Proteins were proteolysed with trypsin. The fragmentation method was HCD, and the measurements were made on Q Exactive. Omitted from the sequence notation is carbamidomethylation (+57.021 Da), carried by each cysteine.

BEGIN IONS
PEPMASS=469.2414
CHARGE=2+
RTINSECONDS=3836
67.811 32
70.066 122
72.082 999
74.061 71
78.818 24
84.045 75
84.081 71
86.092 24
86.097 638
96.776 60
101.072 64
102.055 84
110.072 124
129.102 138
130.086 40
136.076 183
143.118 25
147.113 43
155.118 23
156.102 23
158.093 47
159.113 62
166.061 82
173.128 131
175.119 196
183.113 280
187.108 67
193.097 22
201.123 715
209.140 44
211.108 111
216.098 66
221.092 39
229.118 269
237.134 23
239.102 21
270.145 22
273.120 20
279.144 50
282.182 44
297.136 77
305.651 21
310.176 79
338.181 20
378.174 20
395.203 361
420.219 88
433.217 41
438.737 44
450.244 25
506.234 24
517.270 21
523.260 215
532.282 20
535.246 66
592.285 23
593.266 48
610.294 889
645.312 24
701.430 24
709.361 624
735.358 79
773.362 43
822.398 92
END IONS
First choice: EVVSQGYR
Reliability: very high, 99%
Close rivals: none
Elemental formula: C40H64N12O14; Mass error: +1.9 ppm; Intensity explained: 67%; Order taken from the database: E1-V2
Fragment assignments:
imm. V	72.082
imm. E-18	84.045
imm. Q	101.072
a(1)	102.055
imm. Y	136.076
y(1)-17	158.093
internal VS-28	159.113
y(1)	175.119
internal VS	187.108
internal GY-28	193.097
a(2)	201.123
b(2)-18	211.108
internal SQ	216.098
internal GY	221.092
b(2)	229.118
internal SQG	273.120
y(5)-17^2+	297.136
y(5)^2+	305.651
b(3)-18	310.176
y(2)	338.181
y(3)-17	378.174
y(3)	395.203
y(4)-17	506.234
y(4)	523.260
y(5)-18	592.285
y(5)-17	593.266
y(5)	610.294
y(6)	709.361